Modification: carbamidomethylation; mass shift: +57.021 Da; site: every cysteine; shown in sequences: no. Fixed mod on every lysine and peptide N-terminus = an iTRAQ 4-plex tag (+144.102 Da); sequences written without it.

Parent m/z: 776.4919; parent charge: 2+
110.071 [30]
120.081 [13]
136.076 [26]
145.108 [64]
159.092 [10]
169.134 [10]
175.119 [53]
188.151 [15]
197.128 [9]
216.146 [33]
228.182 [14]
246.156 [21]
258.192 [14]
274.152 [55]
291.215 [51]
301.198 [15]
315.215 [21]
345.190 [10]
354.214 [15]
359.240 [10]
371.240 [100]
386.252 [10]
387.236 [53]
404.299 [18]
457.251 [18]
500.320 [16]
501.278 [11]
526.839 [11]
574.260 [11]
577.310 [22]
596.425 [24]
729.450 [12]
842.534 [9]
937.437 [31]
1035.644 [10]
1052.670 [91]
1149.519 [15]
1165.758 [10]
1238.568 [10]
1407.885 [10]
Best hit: ELLPLIKPQGR (very strong, 99%)
Molecular formula: C66[13C]6H126N18[15N]2O17; Precursor error: -3.8 ppm; Matched intensity: 47%; Backbone bonds with an ion: 7 of 10; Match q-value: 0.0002; Protein: Carbonyl reductase [NADPH] 1 (Cbr1, P48758); Order not fixed by the main ion series: P4-L5, P8-G10
Marked peaks:
* 175.119 = y1
* 457.251 = y4
* 729.450 = y5
* 842.534 = y6
* 1052.670 = y8
* 526.839 = y8++
* 1165.758 = y9
* 274.152 = b1
* 387.236 = b2
* 500.320 = b3
* 1035.644 = y8-NH3
* 246.156 = a1
* 359.240 = a2
* 596.425 = PLIK internal
* 145.108 = intact tag

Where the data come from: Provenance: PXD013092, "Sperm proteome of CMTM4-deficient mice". Sample organism: Mus musculus. Recorded for this sample: material: sperm; itraq mix: Cmtm4 knockout and wild type. Proteins were subjected to digestion with trypsin. Mass spectrometer: Q Exactive.